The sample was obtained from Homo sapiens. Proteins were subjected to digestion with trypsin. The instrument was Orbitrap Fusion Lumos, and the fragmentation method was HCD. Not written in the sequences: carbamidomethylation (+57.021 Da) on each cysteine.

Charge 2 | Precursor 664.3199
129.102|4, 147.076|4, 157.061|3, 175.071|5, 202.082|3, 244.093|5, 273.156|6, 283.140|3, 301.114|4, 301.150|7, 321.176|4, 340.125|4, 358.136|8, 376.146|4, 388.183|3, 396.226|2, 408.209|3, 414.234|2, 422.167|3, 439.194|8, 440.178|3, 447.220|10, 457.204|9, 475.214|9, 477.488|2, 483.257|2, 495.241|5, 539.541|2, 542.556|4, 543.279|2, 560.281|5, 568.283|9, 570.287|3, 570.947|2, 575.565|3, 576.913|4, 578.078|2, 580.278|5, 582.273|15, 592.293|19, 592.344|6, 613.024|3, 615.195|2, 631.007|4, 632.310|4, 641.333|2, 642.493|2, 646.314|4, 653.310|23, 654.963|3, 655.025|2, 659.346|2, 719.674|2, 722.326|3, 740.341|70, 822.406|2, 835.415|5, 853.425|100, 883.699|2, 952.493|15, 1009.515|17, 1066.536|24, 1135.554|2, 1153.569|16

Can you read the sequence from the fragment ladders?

Charge 2+ and m/z 664.3199 put the neutral mass of the precursor at 1326.625 Da.

y ions, from the C-terminus, starting at water plus a proton (19.018):
y 321.176: +302.158 = a stretch that the mass alone does not identify
y 408.209: +87.033 = S
y 495.241: +87.032 = S
y 582.273: +87.032 = S
y 653.310: +71.037 = A
y 740.341: +87.031 = S
y 853.425: +113.084 = L/I
y 952.493: +99.068 = V
y 1009.515: +57.022 = G
y 1066.536: +57.021 = G
y 1153.569: +87.033 = S
From the final y ion to the whole peptide (MH+): 174.06 = perhaps S + S

The b ladder begins at 1.007 (a proton) and is read from the N-terminus:
b2 175.071: +174.064 = perhaps S + S
b 376.146: +201.075 = a gap, perhaps N + S
b 475.214: +99.068 = V

Putting the steps together: <174.064>SGGVLSASSS<302.158>. This is not a full sequence. L is written for L/I.

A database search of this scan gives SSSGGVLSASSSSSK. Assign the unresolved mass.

174.064: SS, 174.064 by calculation
302.158: SSK, 302.159 by calculation
The peptide's calculated mass is 1326.626 Da.

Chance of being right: 0.99
Marked peaks: y1-H2O 129.102 | a2 147.076 | b2-H2O 157.061 | b2 175.071 | int SGG 202.082 | b3-H2O 244.093 | b4-H2O 301.114 | int SGGV 301.150 | y3 321.176 | b5-H2O 358.136 | b5 376.146 | y4 408.209 | a6 447.220 | b6-H2O 457.204 | b6 475.214 | y5 495.241 | y13-H2O++ 568.283 | b7-H2O 570.287 | y6 582.273 | y7 653.310 | y8-H2O 722.326 | y8 740.341 | y9-H2O 835.415 | y9 853.425 | y10 952.493 | y11 1009.515 | y12 1066.536 | y13-H2O 1135.554 | y13 1153.569